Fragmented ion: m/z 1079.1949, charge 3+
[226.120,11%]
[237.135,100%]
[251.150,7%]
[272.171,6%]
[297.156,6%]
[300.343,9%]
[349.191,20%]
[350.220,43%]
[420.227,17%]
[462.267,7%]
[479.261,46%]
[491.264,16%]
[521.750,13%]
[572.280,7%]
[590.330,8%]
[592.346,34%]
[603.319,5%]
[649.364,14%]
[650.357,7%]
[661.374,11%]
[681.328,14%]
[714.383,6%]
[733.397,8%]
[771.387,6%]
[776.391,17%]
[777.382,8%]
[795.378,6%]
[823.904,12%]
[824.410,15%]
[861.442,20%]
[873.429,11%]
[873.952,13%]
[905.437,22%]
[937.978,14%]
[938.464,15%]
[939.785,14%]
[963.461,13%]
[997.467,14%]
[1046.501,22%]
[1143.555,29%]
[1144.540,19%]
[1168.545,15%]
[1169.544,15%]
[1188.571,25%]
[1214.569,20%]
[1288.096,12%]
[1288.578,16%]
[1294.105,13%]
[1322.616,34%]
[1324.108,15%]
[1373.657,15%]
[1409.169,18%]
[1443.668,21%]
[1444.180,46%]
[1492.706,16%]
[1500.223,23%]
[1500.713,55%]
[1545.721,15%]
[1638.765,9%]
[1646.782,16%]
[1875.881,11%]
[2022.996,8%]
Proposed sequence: VHIEIGPDGRVTGEADVEFATHEDAVAAMAK
Assignment confidence: confident
Not ruled out: -
PTMs: none
Elemental formula: C139H219N39O48S
Calculated monoisotopic mass: 3234.5615 Da
Explained intensity: 67%
Bonds covered: 19 of 30
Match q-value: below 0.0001
From protein: Heterogeneous nuclear ribonucleoprotein H2 (Hnrnph2, P70333)
Order taken from the database: V1-H2, P7-D8, G9-D16, M29-K31
Matched peaks: 349.191 y(3) | 420.227 y(4) | 491.264 y(5) | 590.330 y(6) | 661.374 y(7) | 776.391 y(8) | 905.437 y(9) | 521.750 y(10)²⁺ | 1143.555 y(11) | 572.280 y(11)²⁺ | 1214.569 y(12) | 681.328 y(13)²⁺ | 795.378 y(15)²⁺ | 1294.105 y(25)²⁺ | 1322.616 y(26)²⁺ | 1443.668 y(28)²⁺ | 1500.223 y(29)²⁺ | 237.135 b(2) | 350.220 b(3) | 479.261 b(4) | 592.346 b(5) | 649.364 b(6) | 861.442 b(8) | 1646.782 b(16) | 823.904 b(16)²⁺ | 873.429 b(17)²⁺ | 937.978 b(18)²⁺ | 1288.096 b(24)²⁺ | 1444.180 b(28)²⁺ | 1500.713 b(29)-H2O²⁺ | 251.150 internal HI | 824.410 b(16)²⁺ 13C

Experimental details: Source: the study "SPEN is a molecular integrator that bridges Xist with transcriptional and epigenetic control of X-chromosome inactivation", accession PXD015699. The sample derives from Mus musculus. Conditions of this sample: material: nuclear extract; extract: GFP-trap immunoprecipitate. Proteins were subjected to digestion with trypsin. MS instrument: Q Exactive HF-X | fragmentation: HCD.